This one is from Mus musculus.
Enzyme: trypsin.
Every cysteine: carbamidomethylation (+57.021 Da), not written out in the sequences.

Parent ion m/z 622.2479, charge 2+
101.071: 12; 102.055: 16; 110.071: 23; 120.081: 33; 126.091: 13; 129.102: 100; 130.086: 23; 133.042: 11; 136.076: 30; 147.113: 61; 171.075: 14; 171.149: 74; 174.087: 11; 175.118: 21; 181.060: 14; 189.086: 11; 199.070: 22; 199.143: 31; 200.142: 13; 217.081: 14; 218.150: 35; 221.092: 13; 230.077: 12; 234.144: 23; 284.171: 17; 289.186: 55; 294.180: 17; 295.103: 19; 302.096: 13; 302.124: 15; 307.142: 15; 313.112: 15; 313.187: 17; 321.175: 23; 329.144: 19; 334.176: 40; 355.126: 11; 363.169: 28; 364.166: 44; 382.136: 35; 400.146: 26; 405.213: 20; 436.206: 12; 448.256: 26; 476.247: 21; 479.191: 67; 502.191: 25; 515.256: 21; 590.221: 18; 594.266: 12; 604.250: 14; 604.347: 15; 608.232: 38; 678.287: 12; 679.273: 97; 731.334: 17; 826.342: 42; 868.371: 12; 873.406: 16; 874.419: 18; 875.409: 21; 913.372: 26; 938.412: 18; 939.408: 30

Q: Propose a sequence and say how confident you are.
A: {"ESNSFAEN(deam)GCK": "99%"}

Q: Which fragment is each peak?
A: 147.113 y(1), 307.142 y(2), 364.166 y(3), 479.191 y(4), 608.232 y(5), 679.273 y(6), 826.342 y(7), 913.372 y(8), 217.081 b(2), 129.102 y(1)-H2O, 130.086 y(1)-NH3, 590.221 y(5)-H2O, 199.070 b(2)-H2O, 313.112 b(3)-H2O, 400.146 b(4)-H2O, 102.055 a(1), 189.086 a(2), 302.096 int. EN(deam)G, 120.081 imm F, 133.042 imm C(cam)